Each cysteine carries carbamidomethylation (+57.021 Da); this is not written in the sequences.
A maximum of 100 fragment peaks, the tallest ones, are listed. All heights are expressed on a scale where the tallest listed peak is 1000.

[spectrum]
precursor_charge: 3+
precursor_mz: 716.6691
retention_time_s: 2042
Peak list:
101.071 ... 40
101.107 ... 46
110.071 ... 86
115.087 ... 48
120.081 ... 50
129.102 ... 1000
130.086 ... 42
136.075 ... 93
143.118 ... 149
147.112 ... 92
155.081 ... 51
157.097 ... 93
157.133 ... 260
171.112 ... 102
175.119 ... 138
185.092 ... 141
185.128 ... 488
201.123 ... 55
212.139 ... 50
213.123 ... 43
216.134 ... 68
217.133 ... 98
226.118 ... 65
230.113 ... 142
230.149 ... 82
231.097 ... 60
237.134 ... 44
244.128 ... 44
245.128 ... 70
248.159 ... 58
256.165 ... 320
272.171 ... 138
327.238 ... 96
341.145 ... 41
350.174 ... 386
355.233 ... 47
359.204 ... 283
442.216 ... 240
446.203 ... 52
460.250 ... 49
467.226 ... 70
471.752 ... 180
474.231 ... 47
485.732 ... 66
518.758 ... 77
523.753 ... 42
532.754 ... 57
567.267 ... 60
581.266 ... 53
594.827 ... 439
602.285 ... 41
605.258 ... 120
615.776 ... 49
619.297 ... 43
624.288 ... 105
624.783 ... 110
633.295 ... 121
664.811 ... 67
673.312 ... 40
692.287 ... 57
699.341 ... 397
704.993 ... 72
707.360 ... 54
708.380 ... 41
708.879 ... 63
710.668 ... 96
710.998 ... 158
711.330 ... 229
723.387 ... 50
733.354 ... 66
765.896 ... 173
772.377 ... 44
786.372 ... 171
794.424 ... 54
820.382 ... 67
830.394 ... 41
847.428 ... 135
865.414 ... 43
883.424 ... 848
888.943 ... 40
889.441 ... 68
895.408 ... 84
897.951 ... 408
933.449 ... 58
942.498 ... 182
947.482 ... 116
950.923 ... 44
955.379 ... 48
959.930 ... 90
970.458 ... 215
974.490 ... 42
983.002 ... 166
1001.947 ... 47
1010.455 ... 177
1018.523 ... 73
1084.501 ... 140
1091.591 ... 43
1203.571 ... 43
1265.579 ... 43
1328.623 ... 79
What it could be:
  KTEMDKSPFNSPSPQDSPR | near certain
Elemental formula: C90H142N26O33S | Theoretical neutral mass: 2146.9953 Da | Backbone bonds with an ion: 15 of 18 | Observed mass: 2146.985 Da | Order not fixed by the main ion series: E3-D5, P8-F9
Labelled peaks:
101.071  immonium Q
101.107  a1
120.081  immonium F
157.097  SP-CO internal
175.119  y1
185.092  SP internal
212.139  b2-H2O
213.123  b2-NH3
216.134  KS internal
217.133  PF-CO internal
226.118  PQ internal
230.149  b2
231.097  TE internal
244.128  DK internal
245.128  PF internal
272.171  y2
341.145  PQD internal
350.174  y6²⁺
359.204  y3
442.216  y8²⁺
446.203  SPFN internal
474.231  y4
485.732  y9²⁺
523.753  b9-H2O²⁺
532.754  b9²⁺
581.266  b10-NH3²⁺
602.285  y5
605.258  b5
624.288  b11-H2O²⁺
624.783  b11-NH3²⁺
633.295  b11²⁺
664.811  y12²⁺
673.312  b12-NH3²⁺
699.341  y6
710.668  p-H2O³⁺
710.998  p-NH3³⁺
711.330  p-NH3³⁺ iso1
733.354  b6
772.377  y14²⁺
786.372  y7
820.382  b7
865.414  y8-H2O
883.424  y8
895.408  b16²⁺
950.923  y17-H2O²⁺
959.930  y17²⁺
970.458  y9
1001.947  y18-NH3²⁺
1010.455  y18²⁺
1084.501  y10
1265.579  b11
1328.623  y12

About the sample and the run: Organism: Homo sapiens. Conditions of this sample: method: strong cation exchange fractionation; extract: strong cation exchange peptide fraction; fraction: SCX fraction 5. Enzymatic digestion was performed using trypsin. Which fragmentation method? HCD.